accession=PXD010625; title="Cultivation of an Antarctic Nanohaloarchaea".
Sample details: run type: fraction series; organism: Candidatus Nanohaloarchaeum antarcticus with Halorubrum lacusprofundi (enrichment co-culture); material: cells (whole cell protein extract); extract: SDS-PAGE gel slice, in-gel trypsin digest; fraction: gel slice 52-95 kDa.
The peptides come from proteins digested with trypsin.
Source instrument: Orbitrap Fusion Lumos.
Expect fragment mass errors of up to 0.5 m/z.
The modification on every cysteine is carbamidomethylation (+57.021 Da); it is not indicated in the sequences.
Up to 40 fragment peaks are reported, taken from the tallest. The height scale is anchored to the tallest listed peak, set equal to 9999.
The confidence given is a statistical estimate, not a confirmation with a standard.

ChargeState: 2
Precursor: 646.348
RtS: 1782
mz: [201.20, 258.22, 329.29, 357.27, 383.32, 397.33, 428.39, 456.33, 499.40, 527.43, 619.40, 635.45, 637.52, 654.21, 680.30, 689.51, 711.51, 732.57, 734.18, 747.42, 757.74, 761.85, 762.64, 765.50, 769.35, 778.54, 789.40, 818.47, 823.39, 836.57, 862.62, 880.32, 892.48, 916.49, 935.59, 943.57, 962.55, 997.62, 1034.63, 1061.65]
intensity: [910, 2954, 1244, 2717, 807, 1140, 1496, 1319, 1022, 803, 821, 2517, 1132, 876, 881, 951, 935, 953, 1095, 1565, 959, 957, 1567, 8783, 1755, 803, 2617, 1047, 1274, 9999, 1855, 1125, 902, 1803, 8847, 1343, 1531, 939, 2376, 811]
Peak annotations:
397.33: y3
765.50: y7
383.32: y7++
836.57: y8
935.59: y9
1034.63: y10
258.22: b3
357.27: b4
456.33: b5
527.43: b6
711.51: b8
329.29: a4
428.39: a5
499.40: a6
637.52: precursor-H2O++
Best hit: GAEVVAPSALSYK, 99%
Mods: none | Monoisotopic mass: 1290.6820 Da | Bond coverage: 6 of 12 | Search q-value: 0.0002 | Measured neutral mass: 1290.681 Da